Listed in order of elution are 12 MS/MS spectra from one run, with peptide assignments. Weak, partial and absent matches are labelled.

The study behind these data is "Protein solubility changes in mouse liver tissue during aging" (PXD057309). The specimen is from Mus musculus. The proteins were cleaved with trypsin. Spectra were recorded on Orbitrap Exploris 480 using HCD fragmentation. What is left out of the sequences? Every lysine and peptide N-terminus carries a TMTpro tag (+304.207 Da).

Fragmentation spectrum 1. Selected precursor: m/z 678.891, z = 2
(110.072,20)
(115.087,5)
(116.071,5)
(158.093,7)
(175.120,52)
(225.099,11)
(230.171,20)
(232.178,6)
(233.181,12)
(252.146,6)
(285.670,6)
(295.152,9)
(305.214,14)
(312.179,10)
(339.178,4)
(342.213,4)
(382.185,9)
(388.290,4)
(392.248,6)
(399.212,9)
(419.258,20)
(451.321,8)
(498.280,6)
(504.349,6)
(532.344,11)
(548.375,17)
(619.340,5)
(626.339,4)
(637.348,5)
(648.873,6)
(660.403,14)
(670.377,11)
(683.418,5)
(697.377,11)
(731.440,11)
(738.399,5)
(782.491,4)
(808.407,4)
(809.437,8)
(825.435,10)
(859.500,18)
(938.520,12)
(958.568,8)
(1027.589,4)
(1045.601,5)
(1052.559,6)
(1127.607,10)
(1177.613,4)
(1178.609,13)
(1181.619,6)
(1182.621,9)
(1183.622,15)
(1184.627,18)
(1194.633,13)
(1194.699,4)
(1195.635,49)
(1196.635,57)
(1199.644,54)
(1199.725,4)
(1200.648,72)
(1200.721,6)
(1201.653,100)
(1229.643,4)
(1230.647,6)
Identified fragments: 110.072 -> Imm-H | 158.093 -> y1-NH3 | 175.120 -> y1 | 295.152 -> y2-NH3 | 305.214 -> whole tag | 312.179 -> y2 | 382.185 -> y3-NH3 | 399.212 -> y3 | 419.258 -> b1 | 498.280 -> y4 | 504.349 -> a2 | 532.344 -> b2 | 626.339 -> y5 | 660.403 -> b3 | 670.377 -> p-NH3++ | 697.377 -> y6 | 731.440 -> b4 | 808.407 -> y7-NH3 | 825.435 -> y7 | 859.500 -> b5 | 938.520 -> y8 | 958.568 -> b6 | 1027.589 -> b7-H2O | 1045.601 -> b7
Ranked matches:
* NLQAQVSHR, probability 0.99
Elemental formula: C51[13C]7H98N18[15N]2O17; Monoisotopic mass: 1355.7594 Da; Precursor neutral mass: 1355.767 Da

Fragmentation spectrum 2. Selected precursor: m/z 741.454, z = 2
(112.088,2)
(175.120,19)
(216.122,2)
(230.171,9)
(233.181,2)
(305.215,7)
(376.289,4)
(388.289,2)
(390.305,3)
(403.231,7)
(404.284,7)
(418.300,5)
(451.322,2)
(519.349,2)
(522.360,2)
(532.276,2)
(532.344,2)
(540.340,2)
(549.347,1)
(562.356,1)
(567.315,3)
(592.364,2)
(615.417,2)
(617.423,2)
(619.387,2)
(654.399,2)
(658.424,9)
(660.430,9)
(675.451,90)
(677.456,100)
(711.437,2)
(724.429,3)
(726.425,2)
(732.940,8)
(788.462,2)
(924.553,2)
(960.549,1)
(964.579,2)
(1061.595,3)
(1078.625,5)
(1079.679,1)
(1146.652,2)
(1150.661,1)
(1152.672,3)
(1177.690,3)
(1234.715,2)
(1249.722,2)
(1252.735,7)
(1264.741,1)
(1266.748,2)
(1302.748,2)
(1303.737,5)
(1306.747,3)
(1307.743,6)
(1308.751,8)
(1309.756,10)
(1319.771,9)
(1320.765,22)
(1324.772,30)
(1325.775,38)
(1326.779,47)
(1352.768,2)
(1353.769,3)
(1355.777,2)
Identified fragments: 305.215 -> whole tag | 376.289 -> a1 | 404.284 -> b1 | 451.322 -> y1 | 522.360 -> y2 | 532.344 -> b2 | 732.940 -> p-NH3++ | 788.462 -> b4 | 960.549 -> b6 | 1061.595 -> y7-NH3 | 1078.625 -> y7
Ranked matches:
* VQQQTAAK, probability 0.75
* VNKEVER, probability 0.10
Precursor neutral mass: 1480.893 Da

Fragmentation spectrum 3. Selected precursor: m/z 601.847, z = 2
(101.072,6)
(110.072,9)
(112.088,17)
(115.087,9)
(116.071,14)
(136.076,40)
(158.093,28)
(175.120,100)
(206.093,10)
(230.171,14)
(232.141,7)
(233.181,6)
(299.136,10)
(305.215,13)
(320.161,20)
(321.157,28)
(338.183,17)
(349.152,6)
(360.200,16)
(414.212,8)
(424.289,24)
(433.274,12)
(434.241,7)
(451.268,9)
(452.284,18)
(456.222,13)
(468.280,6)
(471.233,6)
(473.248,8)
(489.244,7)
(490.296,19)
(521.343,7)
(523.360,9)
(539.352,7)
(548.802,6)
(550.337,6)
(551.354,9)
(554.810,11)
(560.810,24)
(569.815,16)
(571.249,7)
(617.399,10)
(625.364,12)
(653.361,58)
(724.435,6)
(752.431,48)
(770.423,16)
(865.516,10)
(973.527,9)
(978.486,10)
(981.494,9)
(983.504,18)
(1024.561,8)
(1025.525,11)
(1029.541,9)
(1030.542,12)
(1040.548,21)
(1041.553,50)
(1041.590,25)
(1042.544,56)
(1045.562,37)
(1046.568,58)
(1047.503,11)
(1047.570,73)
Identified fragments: 101.072 -> Imm-Q | 112.088 -> Imm-R-NH3 | 136.076 -> Imm-Y | 158.093 -> y1-NH3 | 175.120 -> y1 | 305.215 -> whole tag | 320.161 -> internal GYV | 321.157 -> y2-NH3 | 338.183 -> y2 | 433.274 -> b1 | 434.241 -> y3-NH3 | 451.268 -> y3 | 490.296 -> b2 | 550.337 -> y4 | 625.364 -> a3 | 653.361 -> b3 | 724.435 -> a4 | 752.431 -> b4 | 770.423 -> y6 | 865.516 -> b5
Ranked matches:
* QGYVIYR, probability 0.99
Elemental formula: C50[13C]7H88N12[15N]2O14; Monoisotopic mass: 1201.6780 Da; Source protein: Large ribosomal subunit protein eL15 (Rpl15, Q9CZM2); Protein positions: 57-63; Precursor neutral mass: 1201.679 Da

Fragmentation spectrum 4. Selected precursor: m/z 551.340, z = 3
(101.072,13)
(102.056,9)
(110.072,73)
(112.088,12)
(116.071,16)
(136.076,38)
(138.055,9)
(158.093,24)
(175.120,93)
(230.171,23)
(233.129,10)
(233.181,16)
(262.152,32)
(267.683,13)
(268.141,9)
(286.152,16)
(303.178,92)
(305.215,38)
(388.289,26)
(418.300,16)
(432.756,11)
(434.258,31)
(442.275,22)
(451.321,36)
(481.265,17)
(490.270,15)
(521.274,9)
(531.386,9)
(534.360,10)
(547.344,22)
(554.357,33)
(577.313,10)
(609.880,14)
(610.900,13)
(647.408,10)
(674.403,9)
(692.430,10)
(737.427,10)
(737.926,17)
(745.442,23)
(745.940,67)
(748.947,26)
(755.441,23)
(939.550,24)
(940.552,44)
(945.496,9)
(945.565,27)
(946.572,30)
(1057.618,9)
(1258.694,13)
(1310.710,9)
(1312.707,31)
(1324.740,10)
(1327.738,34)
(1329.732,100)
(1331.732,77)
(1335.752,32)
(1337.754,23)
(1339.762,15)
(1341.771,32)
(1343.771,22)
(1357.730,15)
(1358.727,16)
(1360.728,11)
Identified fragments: 101.072 -> Imm-Q | 102.056 -> Imm-E | 112.088 -> Imm-R-NH3 | 158.093 -> y1-NH3 | 175.120 -> y1 | 286.152 -> y2-NH3 | 303.178 -> y2 | 305.215 -> whole tag | 434.258 -> b1 | 547.344 -> b2 | 554.357 -> b4++ | 609.880 -> y7++ | 610.900 -> b5++ | 647.408 -> a3
Ranked matches:
* ELQKLEQR, probability 0.99
Elemental formula: C60[13C]14H128N16[15N]4O21; Monoisotopic mass: 1650.9914 Da; Source protein: Serine/threonine-protein kinase TAO3 (Taok3, Q8BYC6); Protein positions: 827-834; Precursor neutral mass: 1650.998 Da

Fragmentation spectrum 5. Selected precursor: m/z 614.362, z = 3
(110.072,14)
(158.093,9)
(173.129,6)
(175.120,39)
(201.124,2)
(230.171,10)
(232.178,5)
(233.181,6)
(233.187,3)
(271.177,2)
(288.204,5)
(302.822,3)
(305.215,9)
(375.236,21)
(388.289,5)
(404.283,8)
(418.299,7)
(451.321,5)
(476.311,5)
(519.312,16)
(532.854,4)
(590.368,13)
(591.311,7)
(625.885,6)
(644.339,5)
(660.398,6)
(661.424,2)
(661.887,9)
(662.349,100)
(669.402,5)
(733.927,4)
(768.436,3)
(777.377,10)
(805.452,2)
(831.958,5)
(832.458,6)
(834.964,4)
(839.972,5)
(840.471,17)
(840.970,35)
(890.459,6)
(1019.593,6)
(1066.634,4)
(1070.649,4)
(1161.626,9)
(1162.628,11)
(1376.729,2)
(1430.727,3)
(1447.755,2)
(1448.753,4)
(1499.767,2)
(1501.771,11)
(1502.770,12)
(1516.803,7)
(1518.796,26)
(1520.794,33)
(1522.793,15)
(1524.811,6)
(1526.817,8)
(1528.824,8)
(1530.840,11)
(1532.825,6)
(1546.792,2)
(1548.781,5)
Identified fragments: 158.093 -> y1-NH3 | 173.129 -> internal SL-CO | 175.120 -> y1 | 201.124 -> internal SL | 271.177 -> y2-NH3 | 288.204 -> y2 | 305.215 -> whole tag | 375.236 -> y3 | 404.283 -> b1 | 476.311 -> b3++ | 519.312 -> b2 | 532.854 -> b4++ | 590.368 -> b5++ | 591.311 -> y5 | 625.885 -> b6++ | 644.339 -> y6-H2O | 660.398 -> b7-H2O++ | 661.424 -> internal DKL | 661.887 -> y9++ | 662.349 -> y6 | 669.402 -> b7++ | 733.927 -> b8++ | 768.436 -> b9-H2O++ | 777.377 -> y7 | 890.459 -> y8
Ranked matches:
* VDKLDASESLR, probability 0.99
Elemental formula: C67[13C]14H139N17[15N]4O26; Monoisotopic mass: 1840.0551 Da; Precursor neutral mass: 1840.064 Da

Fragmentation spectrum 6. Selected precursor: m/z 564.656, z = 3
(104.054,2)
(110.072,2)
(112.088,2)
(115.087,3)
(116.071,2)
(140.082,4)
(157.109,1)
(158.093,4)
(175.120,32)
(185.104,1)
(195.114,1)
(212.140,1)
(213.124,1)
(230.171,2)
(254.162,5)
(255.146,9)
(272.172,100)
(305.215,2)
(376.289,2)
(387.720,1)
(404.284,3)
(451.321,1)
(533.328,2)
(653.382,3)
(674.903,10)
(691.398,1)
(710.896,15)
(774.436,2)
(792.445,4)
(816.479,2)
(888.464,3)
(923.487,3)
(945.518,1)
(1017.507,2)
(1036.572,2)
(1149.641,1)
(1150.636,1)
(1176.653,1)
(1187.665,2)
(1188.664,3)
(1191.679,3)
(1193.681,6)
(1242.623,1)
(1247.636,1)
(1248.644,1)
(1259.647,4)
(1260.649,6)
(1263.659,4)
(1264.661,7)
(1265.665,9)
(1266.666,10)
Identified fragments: 104.054 -> Imm-M | 112.088 -> Imm-R-NH3 | 157.109 -> y1-H2O | 158.093 -> y1-NH3 | 175.120 -> y1 | 254.162 -> y2-H2O | 255.146 -> y2-NH3 | 272.172 -> y2 | 305.215 -> whole tag | 376.289 -> a1 | 404.284 -> b1 | 533.328 -> b2 | 653.382 -> b9++ | 691.398 -> b4 | 710.896 -> b10++ | 774.436 -> b5-H2O | 792.445 -> b5 | 923.487 -> b6 | 1036.572 -> b7
Ranked matches:
* VEGTTMLIRDPR, probability 0.99
Elemental formula: C66[13C]7H127N19[15N]2O22S; Monoisotopic mass: 1690.9361 Da; Source protein: Iron-sulfur cluster assembly factor IBA57, mitochondrial (Iba57, Q8CAK1); Protein positions: 180-191; Precursor neutral mass: 1690.946 Da

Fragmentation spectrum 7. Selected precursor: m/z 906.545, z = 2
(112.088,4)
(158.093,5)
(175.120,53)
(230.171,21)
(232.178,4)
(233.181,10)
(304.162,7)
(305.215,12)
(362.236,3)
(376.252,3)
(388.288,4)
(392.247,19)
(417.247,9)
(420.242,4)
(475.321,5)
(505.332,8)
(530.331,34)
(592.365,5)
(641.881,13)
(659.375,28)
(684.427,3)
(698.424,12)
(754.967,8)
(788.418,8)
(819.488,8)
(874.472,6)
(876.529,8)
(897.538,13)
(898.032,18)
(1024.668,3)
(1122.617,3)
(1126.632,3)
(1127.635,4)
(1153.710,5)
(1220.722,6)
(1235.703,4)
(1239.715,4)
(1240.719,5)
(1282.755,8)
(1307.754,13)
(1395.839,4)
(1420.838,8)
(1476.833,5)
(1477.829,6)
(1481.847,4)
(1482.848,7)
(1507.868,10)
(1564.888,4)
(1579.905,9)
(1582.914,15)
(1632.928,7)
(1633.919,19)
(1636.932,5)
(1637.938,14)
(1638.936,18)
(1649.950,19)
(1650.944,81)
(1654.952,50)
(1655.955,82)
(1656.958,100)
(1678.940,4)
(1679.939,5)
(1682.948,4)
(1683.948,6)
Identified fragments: 112.088 -> Imm-R-NH3 | 158.093 -> y1-NH3 | 175.120 -> y1 | 304.162 -> y2 | 305.215 -> whole tag | 392.247 -> b1 | 417.247 -> y3 | 505.332 -> b2 | 530.331 -> y4 | 592.365 -> b3 | 641.881 -> b6++ | 659.375 -> y5 | 698.424 -> b7++ | 754.967 -> b8++ | 788.418 -> y6 | 819.488 -> b9++ | 897.538 -> p-H2O++ | 898.032 -> p-NH3++ | 1024.668 -> b4 | 1153.710 -> b5 | 1220.722 -> y7 | 1282.755 -> b6 | 1307.754 -> y8 | 1395.839 -> b7 | 1420.838 -> y9
Ranked matches:
* SISKEEILER, probability 0.99
Elemental formula: C67[13C]14H140N16[15N]4O25; Monoisotopic mass: 1811.0650 Da; Source protein: Peroxisomal bifunctional enzyme (Ehhadh, Q9DBM2); Protein positions: 608-617; Precursor neutral mass: 1811.075 Da

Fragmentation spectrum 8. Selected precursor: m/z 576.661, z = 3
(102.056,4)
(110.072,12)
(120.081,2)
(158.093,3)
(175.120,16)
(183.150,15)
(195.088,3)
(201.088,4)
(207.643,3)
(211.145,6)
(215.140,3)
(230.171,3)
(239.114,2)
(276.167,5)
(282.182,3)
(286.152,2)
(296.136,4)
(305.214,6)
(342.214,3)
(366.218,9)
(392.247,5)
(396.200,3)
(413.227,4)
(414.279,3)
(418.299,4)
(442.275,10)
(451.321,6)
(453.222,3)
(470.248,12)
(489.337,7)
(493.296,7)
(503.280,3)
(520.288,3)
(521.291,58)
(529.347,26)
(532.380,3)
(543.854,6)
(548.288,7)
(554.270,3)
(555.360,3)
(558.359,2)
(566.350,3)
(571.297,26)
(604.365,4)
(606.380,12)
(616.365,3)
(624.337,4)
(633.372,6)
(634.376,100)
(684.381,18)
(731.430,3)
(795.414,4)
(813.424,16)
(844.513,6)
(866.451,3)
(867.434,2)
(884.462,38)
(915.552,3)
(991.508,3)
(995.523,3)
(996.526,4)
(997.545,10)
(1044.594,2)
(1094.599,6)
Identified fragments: 102.056 -> Imm-E | 110.072 -> Imm-H | 158.093 -> y1-NH3 | 175.120 -> y1 | 183.150 -> internal LP-CO | 195.088 -> internal GH | 201.088 -> internal AE | 211.145 -> internal LP | 215.140 -> internal LT | 239.114 -> internal HT | 276.167 -> y2 | 282.182 -> internal PIA | 286.152 -> y5++ | 296.136 -> internal TGH | 305.214 -> whole tag | 392.247 -> b1 | 396.200 -> y3-NH3 | 413.227 -> y3 | 453.222 -> y4-NH3 | 470.248 -> y4 | 493.296 -> a2 | 503.280 -> b2-H2O | 521.291 -> b2 | 554.270 -> y5-NH3 | 571.297 -> y5 | 606.380 -> a3 | 616.365 -> b3-H2O | 634.376 -> b3 | 684.381 -> y6 | 731.430 -> b4 | 795.414 -> y7-H2O | 813.424 -> y7 | 844.513 -> b5 | 866.451 -> y8-H2O | 867.434 -> y8-NH3 | 884.462 -> y8 | 915.552 -> b6 | 997.545 -> y9 | 1044.594 -> b7 | 1094.599 -> y10
Ranked matches:
* SELPIAELTGHTR, probability 0.99
Elemental formula: C69[13C]7H127N19[15N]2O24; Monoisotopic mass: 1726.9538 Da; Source protein: WD repeat-containing protein 26 (Wdr26, Q8C6G8); Protein positions: 582-594; Precursor neutral mass: 1726.961 Da

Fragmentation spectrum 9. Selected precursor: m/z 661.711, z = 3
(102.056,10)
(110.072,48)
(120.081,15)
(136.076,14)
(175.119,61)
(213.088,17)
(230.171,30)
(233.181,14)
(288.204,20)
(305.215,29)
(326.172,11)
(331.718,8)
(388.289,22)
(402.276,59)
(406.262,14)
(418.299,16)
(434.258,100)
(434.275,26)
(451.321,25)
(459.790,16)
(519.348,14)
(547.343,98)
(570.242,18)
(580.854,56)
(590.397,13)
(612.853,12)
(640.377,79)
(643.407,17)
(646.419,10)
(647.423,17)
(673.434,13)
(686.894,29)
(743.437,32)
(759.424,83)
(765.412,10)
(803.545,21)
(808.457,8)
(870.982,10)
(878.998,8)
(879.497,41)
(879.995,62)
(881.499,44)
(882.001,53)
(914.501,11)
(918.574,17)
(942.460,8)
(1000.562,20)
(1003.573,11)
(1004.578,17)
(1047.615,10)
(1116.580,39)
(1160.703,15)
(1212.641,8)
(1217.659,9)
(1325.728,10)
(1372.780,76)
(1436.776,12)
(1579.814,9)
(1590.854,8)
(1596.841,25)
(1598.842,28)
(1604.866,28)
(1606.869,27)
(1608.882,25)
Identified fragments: 102.056 -> Imm-E | 175.119 -> y1 | 305.215 -> whole tag | 326.172 -> internal LPD | 402.276 -> y4-CH4SO++ | 406.262 -> a1 | 434.258 -> b1 | 434.275 -> y4++ | 519.348 -> a2 | 547.343 -> b2 | 570.242 -> internal PDLED | 580.854 -> y7-CH4SO++ | 590.397 -> y2-NH3 | 612.853 -> y7++ | 640.377 -> p-CH4SO+++ | 759.424 -> b4 | 803.545 -> y4-CH4SO | 808.457 -> internal DLM(+15.99)K | 918.574 -> y5-CH4SO | 1047.615 -> y6-CH4SO | 1116.580 -> b7 | 1160.703 -> y7-CH4SO | 1372.780 -> y9-CH4SO | 1436.776 -> y9
Ranked matches:
* ELPDLEDLM(+15.99)KR, probability 0.98
Elemental formula: C74[13C]14H149N17[15N]4O27S; Monoisotopic mass: 1982.1004 Da; Source protein: Glyoxalase domain-containing protein 4 (Glod4, Q9CPV4); Protein positions: 210-220; Precursor neutral mass: 1982.111 Da

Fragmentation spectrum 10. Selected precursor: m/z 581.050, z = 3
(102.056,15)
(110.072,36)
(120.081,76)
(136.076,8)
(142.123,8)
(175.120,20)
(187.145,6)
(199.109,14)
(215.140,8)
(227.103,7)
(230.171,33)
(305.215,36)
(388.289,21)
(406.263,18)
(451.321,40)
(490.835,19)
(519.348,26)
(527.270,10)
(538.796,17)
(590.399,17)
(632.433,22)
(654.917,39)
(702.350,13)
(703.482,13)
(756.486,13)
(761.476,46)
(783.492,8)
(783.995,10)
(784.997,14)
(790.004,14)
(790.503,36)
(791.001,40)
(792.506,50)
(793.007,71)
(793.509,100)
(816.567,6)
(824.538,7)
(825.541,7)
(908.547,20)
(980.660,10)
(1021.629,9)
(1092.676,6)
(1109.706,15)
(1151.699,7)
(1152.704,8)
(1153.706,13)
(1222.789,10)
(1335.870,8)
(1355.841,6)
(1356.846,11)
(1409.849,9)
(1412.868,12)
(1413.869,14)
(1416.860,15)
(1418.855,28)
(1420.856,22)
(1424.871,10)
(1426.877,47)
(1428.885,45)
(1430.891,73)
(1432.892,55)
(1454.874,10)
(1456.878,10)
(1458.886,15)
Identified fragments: 102.056 -> Imm-E | 305.215 -> whole tag | 406.263 -> b1 | 451.321 -> y1 | 490.835 -> y3++ | 519.348 -> b2 | 632.433 -> b3 | 761.476 -> b4 | 980.660 -> y3 | 1092.676 -> y4-NH3 | 1109.706 -> y4 | 1222.789 -> y5 | 1335.870 -> y6
Ranked matches:
* TLLEKPK, probability 0.90
Elemental formula: C62[13C]21H144N12[15N]6O20; Monoisotopic mass: 1740.1331 Da; Source protein: Caspase-7 (Casp7, P97864); Protein positions: 173-179; Precursor neutral mass: 1740.128 Da

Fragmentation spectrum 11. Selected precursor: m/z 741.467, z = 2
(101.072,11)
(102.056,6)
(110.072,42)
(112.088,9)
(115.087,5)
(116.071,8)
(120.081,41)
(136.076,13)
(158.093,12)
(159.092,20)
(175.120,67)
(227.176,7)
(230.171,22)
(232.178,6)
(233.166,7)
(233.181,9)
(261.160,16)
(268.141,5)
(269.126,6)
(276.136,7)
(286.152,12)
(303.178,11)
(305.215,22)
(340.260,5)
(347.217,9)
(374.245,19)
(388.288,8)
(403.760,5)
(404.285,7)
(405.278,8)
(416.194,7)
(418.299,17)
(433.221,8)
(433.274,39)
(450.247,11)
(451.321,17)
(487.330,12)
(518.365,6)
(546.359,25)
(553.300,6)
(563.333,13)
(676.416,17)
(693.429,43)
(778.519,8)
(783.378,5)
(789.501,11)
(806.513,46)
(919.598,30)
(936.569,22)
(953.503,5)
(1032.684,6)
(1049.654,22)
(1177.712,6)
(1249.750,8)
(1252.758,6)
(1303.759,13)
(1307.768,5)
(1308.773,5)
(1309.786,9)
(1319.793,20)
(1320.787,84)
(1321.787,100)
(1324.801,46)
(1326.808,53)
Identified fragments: 101.072 -> Imm-Q | 112.088 -> Imm-R-NH3 | 120.081 -> Imm-F | 158.093 -> y1-NH3 | 175.120 -> y1 | 286.152 -> y2-NH3 | 303.178 -> y2 | 305.215 -> whole tag | 340.260 -> internal ILL | 374.245 -> internal IFI | 405.278 -> a1 | 433.221 -> y3-NH3 | 433.274 -> b1 | 450.247 -> y3 | 487.330 -> internal IFIL | 518.365 -> a2 | 546.359 -> b2 | 563.333 -> y4 | 676.416 -> y5 | 693.429 -> b3 | 778.519 -> a4 | 789.501 -> y6 | 806.513 -> b4 | 919.598 -> b5 | 936.569 -> y7 | 1032.684 -> b6 | 1049.654 -> y8
Ranked matches:
* QIFILLFQR, probability 0.99
Elemental formula: C66[13C]7H117N15[15N]2O15; Monoisotopic mass: 1480.9091 Da; Source protein: Exportin-2 (Cse1l, Q9ERK4); Protein positions: 769-777; Precursor neutral mass: 1480.919 Da

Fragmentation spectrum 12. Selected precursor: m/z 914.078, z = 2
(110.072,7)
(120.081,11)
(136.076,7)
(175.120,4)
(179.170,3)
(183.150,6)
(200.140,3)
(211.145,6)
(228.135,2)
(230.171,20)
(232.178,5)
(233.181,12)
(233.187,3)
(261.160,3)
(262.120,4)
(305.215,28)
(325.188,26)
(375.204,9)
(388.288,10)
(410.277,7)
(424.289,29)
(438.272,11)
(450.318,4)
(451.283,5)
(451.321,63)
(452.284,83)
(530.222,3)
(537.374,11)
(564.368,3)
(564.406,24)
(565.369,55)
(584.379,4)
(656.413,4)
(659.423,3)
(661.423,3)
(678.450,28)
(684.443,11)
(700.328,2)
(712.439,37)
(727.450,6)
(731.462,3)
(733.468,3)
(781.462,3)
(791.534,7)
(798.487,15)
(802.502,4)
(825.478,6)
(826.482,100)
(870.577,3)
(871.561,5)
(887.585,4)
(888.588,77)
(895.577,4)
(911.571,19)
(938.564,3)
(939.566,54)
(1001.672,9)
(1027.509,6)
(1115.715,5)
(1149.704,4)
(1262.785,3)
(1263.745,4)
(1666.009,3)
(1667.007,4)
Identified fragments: 120.081 -> Imm-F | 183.150 -> internal LP-CO | 200.140 -> internal NL-CO | 211.145 -> internal LP | 228.135 -> internal NL | 261.160 -> internal LF | 262.120 -> internal FN | 305.215 -> whole tag | 325.188 -> internal NLP | 375.204 -> internal LFN | 424.289 -> a1 | 438.272 -> internal NLPL | 451.321 -> y1 | 452.284 -> b1 | 537.374 -> a2 | 564.406 -> y2 | 565.369 -> b2 | 661.423 -> y3-NH3 | 678.450 -> y3 | 684.443 -> a3 | 712.439 -> b3 | 791.534 -> y4 | 798.487 -> a4 | 826.482 -> b4 | 871.561 -> y5-NH3 | 888.588 -> y5 | 911.571 -> a5 | 939.566 -> b5 | 1001.672 -> y6 | 1115.715 -> y7 | 1149.704 -> b7 | 1262.785 -> y8 | 1263.745 -> b8
Ranked matches:
* FLFNLPLNIK, probability 0.99
Elemental formula: C77[13C]14H145N15[15N]4O19; Monoisotopic mass: 1826.1315 Da; Source protein: Exocyst complex component 2 (Exoc2, Q9D4H1); Protein positions: 282-291; Precursor neutral mass: 1826.141 Da